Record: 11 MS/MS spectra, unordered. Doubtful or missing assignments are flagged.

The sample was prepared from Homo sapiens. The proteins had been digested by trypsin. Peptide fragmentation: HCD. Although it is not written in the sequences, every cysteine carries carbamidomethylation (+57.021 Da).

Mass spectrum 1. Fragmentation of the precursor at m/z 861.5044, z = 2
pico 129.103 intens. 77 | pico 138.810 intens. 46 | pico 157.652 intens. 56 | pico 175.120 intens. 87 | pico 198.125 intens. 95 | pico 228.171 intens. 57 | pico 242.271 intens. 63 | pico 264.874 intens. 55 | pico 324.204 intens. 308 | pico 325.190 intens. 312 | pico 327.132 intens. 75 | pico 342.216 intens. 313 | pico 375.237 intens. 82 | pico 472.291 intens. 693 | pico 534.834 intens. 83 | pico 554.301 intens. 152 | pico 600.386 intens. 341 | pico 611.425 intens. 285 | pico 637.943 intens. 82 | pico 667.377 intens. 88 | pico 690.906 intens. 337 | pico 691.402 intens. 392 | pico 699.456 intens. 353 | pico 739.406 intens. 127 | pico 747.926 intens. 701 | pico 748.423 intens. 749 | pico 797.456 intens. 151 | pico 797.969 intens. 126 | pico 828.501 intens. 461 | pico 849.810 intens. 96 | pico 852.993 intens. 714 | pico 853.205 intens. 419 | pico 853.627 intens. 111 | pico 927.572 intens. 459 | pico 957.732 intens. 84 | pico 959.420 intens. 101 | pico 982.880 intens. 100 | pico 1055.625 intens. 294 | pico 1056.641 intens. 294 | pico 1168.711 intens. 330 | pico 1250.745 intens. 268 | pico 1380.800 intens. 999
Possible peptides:
1. KVNPDLQVEVKPSIR 99%
Backbone bonds with an ion: 12 of 14 | Stretches of unproven order: P4-D5, S13-I14
Peak labels: y12 = 1380.800, y13²⁺ iso1 = 748.423, precursor-NH3²⁺ = 852.993, y13²⁺ = 747.926, y4 = 472.291, y7 = 828.501, y8 = 927.572, y12²⁺ iso1 = 691.402, y6 = 699.456, y5 = 600.386, y12²⁺ = 690.906, y10 = 1168.711, b3 = 342.216, b3-NH3 = 325.190, b3-H2O = 324.204, y9 = 1055.625, b5 = 554.301, y14²⁺ = 797.456, y13-NH3²⁺ = 739.406, b6 = 667.377, y1 = 175.120, y3 = 375.237, int NPD = 327.132, b2 = 228.171

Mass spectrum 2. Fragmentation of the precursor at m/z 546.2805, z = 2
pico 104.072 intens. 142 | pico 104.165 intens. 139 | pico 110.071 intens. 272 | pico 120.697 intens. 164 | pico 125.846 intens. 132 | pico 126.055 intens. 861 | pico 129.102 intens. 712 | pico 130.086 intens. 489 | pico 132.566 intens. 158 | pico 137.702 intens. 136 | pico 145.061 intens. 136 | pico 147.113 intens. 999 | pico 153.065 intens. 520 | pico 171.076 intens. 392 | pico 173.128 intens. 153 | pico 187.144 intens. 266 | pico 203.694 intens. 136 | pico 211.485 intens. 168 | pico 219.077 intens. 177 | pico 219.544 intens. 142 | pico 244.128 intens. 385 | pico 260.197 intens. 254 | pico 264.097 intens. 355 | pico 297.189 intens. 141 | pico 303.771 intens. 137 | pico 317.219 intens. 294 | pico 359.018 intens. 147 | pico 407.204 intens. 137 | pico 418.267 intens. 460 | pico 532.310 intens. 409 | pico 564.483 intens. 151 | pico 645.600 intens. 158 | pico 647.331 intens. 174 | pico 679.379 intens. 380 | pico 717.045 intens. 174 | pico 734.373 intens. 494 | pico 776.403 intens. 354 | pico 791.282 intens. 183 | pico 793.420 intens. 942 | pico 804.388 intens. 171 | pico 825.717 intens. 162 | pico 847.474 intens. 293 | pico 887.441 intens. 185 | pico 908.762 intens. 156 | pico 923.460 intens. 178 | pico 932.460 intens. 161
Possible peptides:
1. [Acetyl]-QQNFNTGIK 99%
Backbone bonds with an ion: 8 of 8 | Stretches of unproven order: none
Peak labels: y1 = 147.113, y7 = 793.420, y1-H2O = 129.102, y1-NH3 = 130.086, y4 = 418.267, y5 = 532.310, b1 = 171.076, y6 = 679.379, y3 = 317.219, y2 = 260.197

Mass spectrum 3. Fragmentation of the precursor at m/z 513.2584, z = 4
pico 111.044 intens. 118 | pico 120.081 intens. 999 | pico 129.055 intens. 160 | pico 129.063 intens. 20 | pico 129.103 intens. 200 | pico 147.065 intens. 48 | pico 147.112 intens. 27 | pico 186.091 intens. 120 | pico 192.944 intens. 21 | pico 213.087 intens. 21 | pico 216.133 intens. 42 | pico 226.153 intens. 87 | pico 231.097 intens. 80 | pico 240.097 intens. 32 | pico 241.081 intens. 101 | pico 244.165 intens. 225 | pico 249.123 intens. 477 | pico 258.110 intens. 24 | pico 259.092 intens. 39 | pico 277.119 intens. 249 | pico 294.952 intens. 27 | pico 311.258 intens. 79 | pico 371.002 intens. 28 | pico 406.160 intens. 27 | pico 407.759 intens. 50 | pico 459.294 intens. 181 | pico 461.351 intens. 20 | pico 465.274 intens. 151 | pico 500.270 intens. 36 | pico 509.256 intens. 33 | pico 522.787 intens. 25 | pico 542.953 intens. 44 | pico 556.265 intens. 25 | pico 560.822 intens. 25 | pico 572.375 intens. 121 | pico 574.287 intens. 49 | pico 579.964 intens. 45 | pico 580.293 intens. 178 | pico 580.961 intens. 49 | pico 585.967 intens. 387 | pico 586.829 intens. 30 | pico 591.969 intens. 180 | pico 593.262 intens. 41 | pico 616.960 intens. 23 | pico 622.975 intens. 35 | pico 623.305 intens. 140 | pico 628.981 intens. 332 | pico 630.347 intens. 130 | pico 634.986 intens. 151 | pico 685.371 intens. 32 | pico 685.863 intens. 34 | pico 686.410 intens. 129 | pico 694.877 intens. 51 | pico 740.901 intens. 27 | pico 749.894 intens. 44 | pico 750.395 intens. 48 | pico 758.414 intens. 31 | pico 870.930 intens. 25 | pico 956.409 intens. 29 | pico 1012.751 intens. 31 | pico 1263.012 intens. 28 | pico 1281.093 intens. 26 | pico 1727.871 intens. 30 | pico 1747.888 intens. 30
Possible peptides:
1. FEEEQQSKDDKNLSKPK 99%
Backbone bonds with an ion: 14 of 16 | Stretches of unproven order: S14-K15
Peak labels: immonium F = 120.081, a2 = 249.123, b2 = 277.119, y2 = 244.165, y1-H2O = 129.103, y4 = 459.294, y15³⁺ = 591.969, y16³⁺ = 634.986, y8²⁺ = 465.274, y11²⁺ = 630.347, y6 = 686.410, y5 = 572.375, int EE-H2O = 241.081, y2-H2O = 226.153, int EE-CO = 231.097, y7²⁺ = 407.759, y13-NH3²⁺ iso1 = 750.395, y13-NH3²⁺ = 749.894, int SK = 216.133, int EE = 259.092, y12-NH3²⁺ = 685.863, int EQ-H2O = 240.097, y12-H2O²⁺ = 685.371, y13²⁺ = 758.414, y10²⁺ = 586.829, y1 = 147.112, b3 = 406.160, y9²⁺ = 522.787, int EQ = 258.110

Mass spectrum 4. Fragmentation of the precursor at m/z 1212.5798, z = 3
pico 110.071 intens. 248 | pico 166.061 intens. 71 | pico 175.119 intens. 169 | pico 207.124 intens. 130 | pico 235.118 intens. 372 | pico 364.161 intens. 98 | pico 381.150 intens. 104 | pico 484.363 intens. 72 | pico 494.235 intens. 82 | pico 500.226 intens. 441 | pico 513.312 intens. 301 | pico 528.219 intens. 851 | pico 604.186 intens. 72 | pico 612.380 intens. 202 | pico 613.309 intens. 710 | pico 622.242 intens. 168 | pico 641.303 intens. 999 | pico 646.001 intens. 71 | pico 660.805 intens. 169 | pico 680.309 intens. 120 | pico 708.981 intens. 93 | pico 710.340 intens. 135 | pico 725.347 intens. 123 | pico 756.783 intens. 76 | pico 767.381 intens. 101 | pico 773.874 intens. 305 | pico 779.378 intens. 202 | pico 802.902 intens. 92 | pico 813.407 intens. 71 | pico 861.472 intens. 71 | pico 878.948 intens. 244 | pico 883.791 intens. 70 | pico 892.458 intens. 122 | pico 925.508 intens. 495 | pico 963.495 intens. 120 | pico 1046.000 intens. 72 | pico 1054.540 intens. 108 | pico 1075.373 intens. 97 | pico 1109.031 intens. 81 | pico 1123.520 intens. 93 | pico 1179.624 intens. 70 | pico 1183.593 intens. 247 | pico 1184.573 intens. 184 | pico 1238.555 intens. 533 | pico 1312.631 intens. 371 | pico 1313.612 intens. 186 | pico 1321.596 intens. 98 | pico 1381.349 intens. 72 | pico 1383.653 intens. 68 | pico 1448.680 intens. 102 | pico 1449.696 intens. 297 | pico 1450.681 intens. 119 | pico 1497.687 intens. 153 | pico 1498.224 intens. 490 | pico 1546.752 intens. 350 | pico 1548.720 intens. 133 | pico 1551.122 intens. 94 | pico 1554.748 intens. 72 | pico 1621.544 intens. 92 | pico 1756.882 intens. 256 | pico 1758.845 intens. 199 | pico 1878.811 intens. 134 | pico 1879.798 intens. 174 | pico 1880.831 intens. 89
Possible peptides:
1. FGGEHIPN[Deamidated]SPFHVLACDPLPHEEEPSEVPQLR 90%
Backbone bonds with an ion: 15 of 31 | Stretches of unproven order: F1-H5, P7-H12, V13-L14, C16-D17, P18-L19, P25-E27, P29-L31
Peak labels: b6 = 641.303, b5 = 528.219, a6 = 613.309, y8 = 925.508, y26²⁺ = 1498.224, a5 = 500.226, int PH = 235.118, y11 = 1312.631, y13 = 1546.752, y13²⁺ = 773.874, y4 = 513.312, y12 = 1449.696, y15 = 1756.882, immonium H = 110.071, y10 = 1183.593, y15²⁺ = 878.948, y5 = 612.380, y1 = 175.119, int PHEEE = 622.242, int PH-CO = 207.124, y12²⁺ = 725.347, y9 = 1054.540, int GGEH = 381.150, b14²⁺ = 767.381, int PHE = 364.161, b12 = 1321.596, b15²⁺ = 802.902, y27²⁺ = 1554.748, y24-NH3²⁺ = 1383.653

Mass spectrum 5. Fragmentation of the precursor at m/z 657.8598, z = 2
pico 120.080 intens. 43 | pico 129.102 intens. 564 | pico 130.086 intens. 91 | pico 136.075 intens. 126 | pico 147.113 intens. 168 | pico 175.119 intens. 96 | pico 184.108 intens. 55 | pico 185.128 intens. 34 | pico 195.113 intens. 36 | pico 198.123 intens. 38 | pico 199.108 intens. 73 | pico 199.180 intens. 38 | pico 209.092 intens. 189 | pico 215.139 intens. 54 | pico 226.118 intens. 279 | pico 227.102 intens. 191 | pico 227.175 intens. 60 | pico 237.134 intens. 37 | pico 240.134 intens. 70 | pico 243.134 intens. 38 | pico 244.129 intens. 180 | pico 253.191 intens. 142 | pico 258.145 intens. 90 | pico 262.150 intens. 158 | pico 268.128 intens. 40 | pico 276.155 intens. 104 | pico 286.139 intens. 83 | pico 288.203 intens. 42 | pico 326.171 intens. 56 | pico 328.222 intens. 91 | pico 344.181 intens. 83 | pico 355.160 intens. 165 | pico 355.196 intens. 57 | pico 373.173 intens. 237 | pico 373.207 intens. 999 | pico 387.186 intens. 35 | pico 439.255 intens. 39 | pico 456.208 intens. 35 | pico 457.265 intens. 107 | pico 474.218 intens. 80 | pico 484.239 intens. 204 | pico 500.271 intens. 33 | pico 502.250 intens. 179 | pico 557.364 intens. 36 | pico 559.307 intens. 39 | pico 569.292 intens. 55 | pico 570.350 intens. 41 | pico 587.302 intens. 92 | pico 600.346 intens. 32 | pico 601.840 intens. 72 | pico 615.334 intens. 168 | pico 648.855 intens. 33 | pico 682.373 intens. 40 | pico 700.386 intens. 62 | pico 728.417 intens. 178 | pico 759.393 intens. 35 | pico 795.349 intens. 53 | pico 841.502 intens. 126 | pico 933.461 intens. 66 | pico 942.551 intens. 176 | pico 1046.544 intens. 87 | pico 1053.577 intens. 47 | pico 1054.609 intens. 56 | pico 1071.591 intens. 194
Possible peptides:
1. N[Deamidated]KETLIIEPEK 99%
Backbone bonds with an ion: 10 of 10 | Stretches of unproven order: none
Peak labels: y3 = 373.207, y1-H2O = 129.102, b2-H2O = 226.118, b3 = 373.173, y4-H2O = 484.239, y9 = 1071.591, b2-NH3 = 227.102, b2 = 244.129, y4 = 502.250, y6 = 728.417, y8 = 942.551, y5 = 615.334, y1 = 147.113, b3-H2O = 355.160, y7 = 841.502, int ETLI = 457.265, y2 = 276.155, b5 = 587.302, y1-NH3 = 130.086, int TLI = 328.222, y2-H2O = 258.145, int ETL = 344.181, b4 = 474.218, b6 = 700.386, int LI = 227.175, y3-H2O = 355.196, int ETL-H2O = 326.171, b5-H2O = 569.292, int TL = 215.139, y9-H2O = 1053.577, b6-H2O = 682.373, a5 = 559.307, int IE = 243.134, int LI-CO = 199.180, b4-H2O = 456.208, precursor-H2O²⁺ = 648.855, y10²⁺ = 600.346

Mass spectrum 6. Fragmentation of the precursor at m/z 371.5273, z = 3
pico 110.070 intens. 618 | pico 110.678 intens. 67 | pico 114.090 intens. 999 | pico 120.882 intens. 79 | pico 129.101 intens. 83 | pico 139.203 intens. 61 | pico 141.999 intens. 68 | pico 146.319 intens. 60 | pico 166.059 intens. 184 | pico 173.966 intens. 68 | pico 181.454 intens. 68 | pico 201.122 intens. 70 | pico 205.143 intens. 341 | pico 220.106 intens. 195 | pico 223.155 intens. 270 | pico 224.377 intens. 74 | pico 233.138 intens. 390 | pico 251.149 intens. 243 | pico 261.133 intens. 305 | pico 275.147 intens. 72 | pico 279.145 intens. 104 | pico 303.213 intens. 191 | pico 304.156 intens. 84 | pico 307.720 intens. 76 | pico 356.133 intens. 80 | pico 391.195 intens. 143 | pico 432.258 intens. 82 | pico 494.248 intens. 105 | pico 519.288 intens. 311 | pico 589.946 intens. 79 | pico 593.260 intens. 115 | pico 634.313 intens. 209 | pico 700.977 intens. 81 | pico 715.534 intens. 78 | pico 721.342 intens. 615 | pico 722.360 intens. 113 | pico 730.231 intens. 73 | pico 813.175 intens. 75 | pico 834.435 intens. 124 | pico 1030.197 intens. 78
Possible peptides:
1. [Acetyl]-VHLSDSERK 99%
Backbone bonds with an ion: 6 of 8 | Stretches of unproven order: V1-H2, R8-K9
Peak labels: a1 = 114.090, immonium H = 110.070, y6 = 721.342, y4 = 519.288, b2-H2O = 261.133, a2 = 251.149, y5 = 634.313, y2 = 303.213, y7 = 834.435, b2 = 279.145, y1-H2O = 129.101, y3 = 432.258, int LS = 201.122

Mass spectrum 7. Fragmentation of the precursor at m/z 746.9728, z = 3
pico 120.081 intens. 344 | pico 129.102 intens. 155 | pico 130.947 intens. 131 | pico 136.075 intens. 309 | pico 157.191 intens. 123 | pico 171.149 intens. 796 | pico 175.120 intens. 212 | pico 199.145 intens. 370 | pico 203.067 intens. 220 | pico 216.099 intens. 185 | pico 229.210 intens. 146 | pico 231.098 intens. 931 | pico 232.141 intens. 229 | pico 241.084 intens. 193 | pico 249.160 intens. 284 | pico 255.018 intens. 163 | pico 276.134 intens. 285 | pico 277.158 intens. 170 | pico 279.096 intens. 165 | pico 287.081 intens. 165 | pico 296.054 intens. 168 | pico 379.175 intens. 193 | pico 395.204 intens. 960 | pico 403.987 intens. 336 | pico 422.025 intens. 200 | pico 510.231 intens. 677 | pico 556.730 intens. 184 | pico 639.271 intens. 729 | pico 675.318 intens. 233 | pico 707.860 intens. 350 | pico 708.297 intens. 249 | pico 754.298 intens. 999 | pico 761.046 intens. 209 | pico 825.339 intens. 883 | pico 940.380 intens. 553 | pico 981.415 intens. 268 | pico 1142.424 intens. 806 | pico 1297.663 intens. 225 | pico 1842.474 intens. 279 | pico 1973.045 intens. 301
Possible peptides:
1. VVDYSQFQESDDADEDYGR as its M+1 isotope 65%
2. VVDYSQFQ[Deamidated]ESDDADEDYGR 10%
3. VVDYSQ[Deamidated]FQESDDADEDYGR 10%
Peak labels (best match): y6 = 754.298, y3 = 395.204, y7 = 825.339, y10 = 1142.424, a2 = 171.149, y5 = 639.271, y4 = 510.231, y8 = 940.380, b2 = 199.145, immonium F = 120.081, immonium Y = 136.075, int QF = 276.134, y2 = 232.141, int SD = 203.067, y1 = 175.120, int SQ = 216.099, int DY = 279.096

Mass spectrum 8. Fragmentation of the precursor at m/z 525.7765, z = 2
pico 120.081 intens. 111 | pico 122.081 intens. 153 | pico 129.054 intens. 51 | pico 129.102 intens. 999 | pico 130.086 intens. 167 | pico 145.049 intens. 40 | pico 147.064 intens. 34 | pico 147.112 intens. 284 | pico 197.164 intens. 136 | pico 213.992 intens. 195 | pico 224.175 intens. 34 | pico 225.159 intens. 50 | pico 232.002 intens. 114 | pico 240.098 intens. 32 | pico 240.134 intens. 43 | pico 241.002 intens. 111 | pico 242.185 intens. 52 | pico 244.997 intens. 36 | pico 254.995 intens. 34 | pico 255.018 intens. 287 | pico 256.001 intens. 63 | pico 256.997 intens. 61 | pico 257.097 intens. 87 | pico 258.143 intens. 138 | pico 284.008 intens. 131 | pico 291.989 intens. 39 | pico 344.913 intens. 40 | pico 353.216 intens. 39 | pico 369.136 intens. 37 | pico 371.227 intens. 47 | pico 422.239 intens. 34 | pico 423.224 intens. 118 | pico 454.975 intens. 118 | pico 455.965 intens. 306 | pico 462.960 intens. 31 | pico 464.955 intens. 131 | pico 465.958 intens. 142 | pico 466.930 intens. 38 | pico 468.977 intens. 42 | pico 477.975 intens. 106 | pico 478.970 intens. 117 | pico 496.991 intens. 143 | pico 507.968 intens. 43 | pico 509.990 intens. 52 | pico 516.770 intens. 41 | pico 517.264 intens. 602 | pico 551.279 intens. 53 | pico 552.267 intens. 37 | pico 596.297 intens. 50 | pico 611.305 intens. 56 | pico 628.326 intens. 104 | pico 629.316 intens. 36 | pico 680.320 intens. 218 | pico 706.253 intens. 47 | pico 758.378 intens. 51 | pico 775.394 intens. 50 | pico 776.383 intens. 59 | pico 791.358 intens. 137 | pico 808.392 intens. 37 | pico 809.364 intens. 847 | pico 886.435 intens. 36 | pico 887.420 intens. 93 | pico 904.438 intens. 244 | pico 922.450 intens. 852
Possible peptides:
1. KLEQEFQ[Deamidated]K 75%
2. KLEQ[Deamidated]EFQK 25%
Peak labels (best match): y1-H2O = 129.102, y7 = 922.450, y6 = 809.364, precursor-NH3²⁺ = 517.264, y1 = 147.112, b7 = 904.438, y5 = 680.320, y1-NH3 = 130.086, y2-H2O = 258.143, y6-H2O = 791.358, y3 = 423.224, immonium F = 120.081, b5 = 628.326, b7-NH3 = 887.420, b5-NH3 = 611.305, b2 = 242.185, b6 = 775.394, b2-NH3 = 225.159, b3 = 371.227, precursor-H2O²⁺ = 516.770, b3-H2O = 353.216, y4 = 552.267, b7-H2O = 886.435, b2-H2O = 224.175

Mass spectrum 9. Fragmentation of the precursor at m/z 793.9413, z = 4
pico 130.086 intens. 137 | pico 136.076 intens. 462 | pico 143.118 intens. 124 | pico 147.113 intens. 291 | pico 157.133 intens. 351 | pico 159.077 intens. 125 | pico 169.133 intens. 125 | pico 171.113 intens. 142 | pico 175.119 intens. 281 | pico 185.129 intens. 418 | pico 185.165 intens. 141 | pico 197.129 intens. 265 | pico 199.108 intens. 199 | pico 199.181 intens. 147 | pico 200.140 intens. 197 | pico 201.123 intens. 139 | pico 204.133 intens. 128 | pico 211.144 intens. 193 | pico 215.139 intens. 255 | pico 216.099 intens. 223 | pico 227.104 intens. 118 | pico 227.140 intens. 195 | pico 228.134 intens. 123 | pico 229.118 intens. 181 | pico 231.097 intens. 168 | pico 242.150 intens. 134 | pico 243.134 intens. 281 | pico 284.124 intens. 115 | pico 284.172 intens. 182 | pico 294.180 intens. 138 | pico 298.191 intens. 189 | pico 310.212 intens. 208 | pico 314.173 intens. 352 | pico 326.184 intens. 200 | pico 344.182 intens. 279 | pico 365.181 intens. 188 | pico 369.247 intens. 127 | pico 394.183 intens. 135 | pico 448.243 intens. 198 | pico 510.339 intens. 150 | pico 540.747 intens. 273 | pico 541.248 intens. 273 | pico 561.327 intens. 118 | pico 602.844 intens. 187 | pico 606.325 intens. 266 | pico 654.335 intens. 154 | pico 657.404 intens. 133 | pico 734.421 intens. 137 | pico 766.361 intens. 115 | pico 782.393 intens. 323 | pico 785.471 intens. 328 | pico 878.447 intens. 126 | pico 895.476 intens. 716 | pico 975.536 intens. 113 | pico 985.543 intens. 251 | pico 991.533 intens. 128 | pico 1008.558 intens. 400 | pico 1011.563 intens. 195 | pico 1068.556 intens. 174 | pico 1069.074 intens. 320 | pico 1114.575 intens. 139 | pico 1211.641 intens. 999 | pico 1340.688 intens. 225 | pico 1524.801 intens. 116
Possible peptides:
1. QQHFLAGLLLTELALALEPEAEGAFLLHK 99%
Backbone bonds with an ion: 17 of 28 | Stretches of unproven order: Q1-H3, A6-G7, T11-L15, A16-L17, A21-E22, G23-A24
Peak labels: y11 = 1211.641, b8 = 895.476, int LA = 185.129, b9 = 1008.558, int ELA = 314.173, int LA-CO = 157.133, y7 = 785.471, b7 = 782.393, y1 = 147.113, int EL = 243.134, int LTE = 344.182, b4 = 541.248, y11²⁺ = 606.325, int LT-H2O = 197.129, int LT = 215.139, y9 = 985.543, y12 = 1340.688, int EP-CO = 199.108, b8²⁺ = 448.243, b11-H2O²⁺ = 602.844, y2 = 284.172, int TE = 231.097, b5 = 654.335, y4 = 510.339, int GL = 171.113, y10 = 1114.575, y1-NH3 = 130.086, b3 = 394.183, int LAG = 242.150, y5 = 657.404, b9-NH3 = 991.533, int LALA = 369.247, b8-NH3 = 878.447, int GL-CO = 143.118, int EP = 227.104, b10²⁺ = 561.327, y14 = 1524.801

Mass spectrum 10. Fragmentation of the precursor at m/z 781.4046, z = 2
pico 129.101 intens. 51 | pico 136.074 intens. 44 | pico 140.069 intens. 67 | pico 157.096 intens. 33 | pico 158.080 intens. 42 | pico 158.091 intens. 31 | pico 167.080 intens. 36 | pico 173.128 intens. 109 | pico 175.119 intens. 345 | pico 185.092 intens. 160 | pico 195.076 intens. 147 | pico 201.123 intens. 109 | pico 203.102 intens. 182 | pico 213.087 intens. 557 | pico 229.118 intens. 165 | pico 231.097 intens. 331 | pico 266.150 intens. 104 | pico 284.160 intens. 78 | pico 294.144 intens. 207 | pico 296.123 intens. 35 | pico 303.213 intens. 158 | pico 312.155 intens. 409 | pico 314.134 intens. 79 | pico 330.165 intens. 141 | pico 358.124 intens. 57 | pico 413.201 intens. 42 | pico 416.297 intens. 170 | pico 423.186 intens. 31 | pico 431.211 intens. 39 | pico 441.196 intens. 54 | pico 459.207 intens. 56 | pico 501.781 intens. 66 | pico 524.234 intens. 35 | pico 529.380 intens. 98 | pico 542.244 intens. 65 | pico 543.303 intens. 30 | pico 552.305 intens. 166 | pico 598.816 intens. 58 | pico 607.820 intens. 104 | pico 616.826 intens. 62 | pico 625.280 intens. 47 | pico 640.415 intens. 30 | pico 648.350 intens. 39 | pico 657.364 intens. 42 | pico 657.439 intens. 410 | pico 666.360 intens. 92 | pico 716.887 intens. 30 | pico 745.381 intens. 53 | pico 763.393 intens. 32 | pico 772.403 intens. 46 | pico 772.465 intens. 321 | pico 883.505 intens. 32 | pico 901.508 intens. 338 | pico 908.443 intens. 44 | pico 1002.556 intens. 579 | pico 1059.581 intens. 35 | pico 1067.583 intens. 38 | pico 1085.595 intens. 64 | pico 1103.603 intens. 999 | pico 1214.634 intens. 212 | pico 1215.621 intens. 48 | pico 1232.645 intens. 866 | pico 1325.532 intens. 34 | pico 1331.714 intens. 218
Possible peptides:
1. ETVQ[Deamidated]TTEDQILKR 99%
Backbone bonds with an ion: 12 of 12 | Stretches of unproven order: none
Peak labels: y9 = 1103.603, y10 = 1232.645, y8 = 1002.556, b2-H2O = 213.087, y5 = 657.439, b3-H2O = 312.155, y1 = 175.119, y7 = 901.508, b2 = 231.097, y6 = 772.465, y11 = 1331.714, y10-H2O = 1214.634, a2 = 203.102, y3 = 416.297, y9²⁺ = 552.305, int VQ[Deamidated] = 229.118, y2 = 303.213, b3 = 330.165, int TV = 201.123, int TV-CO = 173.128, y10-H2O²⁺ = 607.820, y4 = 529.380, y11²⁺ = 666.360, y8²⁺ = 501.781, b5-H2O = 542.244, y9-H2O = 1085.595, y10²⁺ = 616.826, b4 = 459.207, b4-H2O = 441.196, y10-NH3 = 1215.621, precursor-H2O²⁺ = 772.403, a4 = 431.211, y7-H2O = 883.505, y1-NH3 = 158.091, y12²⁺ = 716.887, y5-NH3 = 640.415, y9-H2O²⁺ = 543.303

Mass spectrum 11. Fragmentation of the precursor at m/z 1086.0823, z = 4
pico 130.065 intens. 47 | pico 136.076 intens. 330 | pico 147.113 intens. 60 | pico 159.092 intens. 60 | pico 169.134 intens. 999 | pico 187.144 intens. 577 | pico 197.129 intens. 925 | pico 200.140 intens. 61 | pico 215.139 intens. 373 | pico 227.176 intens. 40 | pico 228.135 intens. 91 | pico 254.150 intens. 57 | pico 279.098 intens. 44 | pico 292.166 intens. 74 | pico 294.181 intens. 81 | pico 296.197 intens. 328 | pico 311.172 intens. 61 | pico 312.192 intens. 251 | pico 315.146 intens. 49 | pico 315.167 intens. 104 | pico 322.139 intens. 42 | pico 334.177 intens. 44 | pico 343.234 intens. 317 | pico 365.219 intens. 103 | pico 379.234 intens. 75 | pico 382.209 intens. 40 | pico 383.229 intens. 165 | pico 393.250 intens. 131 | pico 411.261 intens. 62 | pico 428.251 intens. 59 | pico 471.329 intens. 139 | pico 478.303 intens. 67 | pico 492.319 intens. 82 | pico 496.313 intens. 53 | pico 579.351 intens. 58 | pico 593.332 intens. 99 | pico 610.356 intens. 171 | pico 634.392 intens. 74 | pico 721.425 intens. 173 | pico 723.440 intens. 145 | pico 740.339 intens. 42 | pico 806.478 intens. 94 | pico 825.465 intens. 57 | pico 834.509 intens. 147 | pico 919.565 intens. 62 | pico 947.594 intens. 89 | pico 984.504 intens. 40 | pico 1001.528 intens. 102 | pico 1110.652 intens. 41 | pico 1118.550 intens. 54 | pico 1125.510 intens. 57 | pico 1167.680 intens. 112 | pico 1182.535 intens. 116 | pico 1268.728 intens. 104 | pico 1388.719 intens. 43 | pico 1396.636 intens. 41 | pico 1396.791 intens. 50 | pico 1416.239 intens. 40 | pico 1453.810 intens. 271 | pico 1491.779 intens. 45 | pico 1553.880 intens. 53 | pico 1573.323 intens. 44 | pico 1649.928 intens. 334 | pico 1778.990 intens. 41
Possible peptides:
1. TLPVPVVSLNIYDVGPTTM[Oxidation]HVQWQPVGGATGYILSYKPVK 90%
Backbone bonds with an ion: 18 of 39 | Stretches of unproven order: T1-L2, P5-V14, G15-W23, P25-V26, G28-A29, P38-V39
Peak labels: b2-H2O = 197.129, a2 = 187.144, b2 = 215.139, y16 = 1649.928, immonium Y = 136.076, int VPV = 296.197, y3 = 343.234, y14 = 1453.810, b3 = 312.192, y6 = 721.425, int PVVSLN = 610.356, int PVVS = 383.229, y7 = 834.509, y4 = 471.329, b4-H2O = 393.250, y10 = 1167.680, int SLN = 315.167, y11 = 1268.728, y17³⁺ = 593.332, int LN = 228.135, y8 = 947.594, int PVPVV = 492.319, b3-H2O = 294.181, y5 = 634.392, int YK = 292.166, b4 = 411.261, int PVGG = 311.172, int LN-CO = 200.140, immonium W = 159.092, y1 = 147.113, int SLNI = 428.251, int PVPVVS = 579.351, y16²⁺ = 825.465, int VGP = 254.150, int PVVSL = 496.313, y13 = 1396.791, int QW = 315.146, int YD = 279.098, int GYI = 334.177, int TGY = 322.139, y9 = 1110.652, y26²⁺ = 1416.239, int QPVG = 382.209, int IL = 227.176